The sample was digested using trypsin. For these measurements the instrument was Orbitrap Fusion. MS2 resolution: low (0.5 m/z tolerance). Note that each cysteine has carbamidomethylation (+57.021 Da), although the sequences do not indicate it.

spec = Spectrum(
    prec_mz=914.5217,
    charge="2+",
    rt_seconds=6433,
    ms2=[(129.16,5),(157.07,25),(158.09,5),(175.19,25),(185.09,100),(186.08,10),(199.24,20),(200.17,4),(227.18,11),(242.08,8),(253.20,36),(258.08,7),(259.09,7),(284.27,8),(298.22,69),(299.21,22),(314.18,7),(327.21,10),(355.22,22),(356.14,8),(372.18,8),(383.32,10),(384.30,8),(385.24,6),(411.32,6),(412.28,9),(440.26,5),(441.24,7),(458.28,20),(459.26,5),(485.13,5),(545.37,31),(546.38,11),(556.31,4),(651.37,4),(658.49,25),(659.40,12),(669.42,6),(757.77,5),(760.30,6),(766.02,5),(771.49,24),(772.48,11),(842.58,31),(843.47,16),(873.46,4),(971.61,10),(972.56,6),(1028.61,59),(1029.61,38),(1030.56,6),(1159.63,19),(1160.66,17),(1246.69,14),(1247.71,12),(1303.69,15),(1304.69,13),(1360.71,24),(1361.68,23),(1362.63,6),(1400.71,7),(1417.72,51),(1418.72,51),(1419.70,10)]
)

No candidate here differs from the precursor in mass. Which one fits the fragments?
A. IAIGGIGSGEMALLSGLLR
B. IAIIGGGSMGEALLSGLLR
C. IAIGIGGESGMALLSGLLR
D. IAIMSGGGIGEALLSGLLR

Answer: B, IAIIGGGSMGEALLSGLLR. The matched b and y ions number 15 for A, 18 for B, 14 for C and 11 for D.

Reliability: confident, 99%
Ions assigned:
m/z 157.07: y1-H2O or a2
m/z 175.19: y1
m/z 185.09: b2
m/z 298.22: b3
m/z 383.32: a4 or y3-H2O
m/z 411.32: b4
m/z 441.24: y4-NH3
m/z 458.28: y4
m/z 459.26: y4 M+1
m/z 545.37: y5
m/z 546.38: y5 M+1
m/z 651.37: b8-H2O
m/z 658.49: y6
m/z 659.40: y6 M+1
m/z 669.42: b8
m/z 766.02: y16^2
m/z 771.49: y7
m/z 772.48: y7 M+1
m/z 842.58: y8
m/z 843.47: y8 M+1
m/z 971.61: y9
m/z 972.56: y9 M+1
m/z 1028.61: y10
m/z 1029.61: y10 M+1
m/z 1159.63: y11
m/z 1160.66: y11 M+1
m/z 1246.69: y12
m/z 1247.71: y12 M+1
m/z 1303.69: y13
m/z 1304.69: y13 M+1
m/z 1360.71: y14
m/z 1361.68: y14 M+1
m/z 1400.71: y15-NH3
m/z 1417.72: y15
m/z 1418.72: y15 M+1